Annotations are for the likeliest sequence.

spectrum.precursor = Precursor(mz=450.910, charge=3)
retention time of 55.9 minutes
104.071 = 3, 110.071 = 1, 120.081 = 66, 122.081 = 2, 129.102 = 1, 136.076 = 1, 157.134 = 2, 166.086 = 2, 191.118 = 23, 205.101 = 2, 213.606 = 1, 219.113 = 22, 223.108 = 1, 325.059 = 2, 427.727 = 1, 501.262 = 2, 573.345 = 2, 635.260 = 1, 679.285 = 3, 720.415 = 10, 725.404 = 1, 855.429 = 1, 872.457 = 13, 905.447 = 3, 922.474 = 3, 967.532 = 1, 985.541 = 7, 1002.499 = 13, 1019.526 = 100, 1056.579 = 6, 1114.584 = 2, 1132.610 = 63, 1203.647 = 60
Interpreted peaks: y1 +F = 166.086 | y5 = 720.415 | y7 +SD = 922.474 | y8 +P = 1019.526 | y9 +I = 1132.610 | y10 +A = 1203.647 | b2 +FA = 219.113 | y7-NH3 = 905.447 | y8-NH3 = 1002.499 | y8-H2O(2+) = 501.262 | a2 = 191.118 | PSDRLR internal = 725.404 | imm. F = 120.081
Peptide call: FAIPSDRLREF
Chance of being right: 0.99
Share of listed intensity explained: 87%; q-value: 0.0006; Source protein: Serine protease HTRA2, mitochondrial (HTRA2, O43464); Protein positions: 331-341; Species: Homo sapiens; Precursor neutral mass: 1349.708 Da; Order not fixed by the main ion series: S5-D6, R7-E10

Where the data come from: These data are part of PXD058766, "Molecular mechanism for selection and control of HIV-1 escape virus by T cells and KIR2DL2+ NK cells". The study's record names Homo sapiens and Human immunodeficiency virus 1. HLA class I-peptide complexes immunoprecipitated with W6/32 from infected cells, acid-eluted, RP-HPLC pre-fractionated into odd/even pools; nanoLC C18 60 min gradient, Q Exactive HF-X DDA, HCD. Recorded for this sample: strain: CD4.221-C*12:02; material: B lymphoblastoid cells; treatment: HIV-1 NL4-3 PolV472A infection; genotype: virus Pol V472A mutant; time: 3 days post infection; extract: HLA class I peptides (W6/32 immunoprecipitation); fraction: odd fraction pool. Protease: none.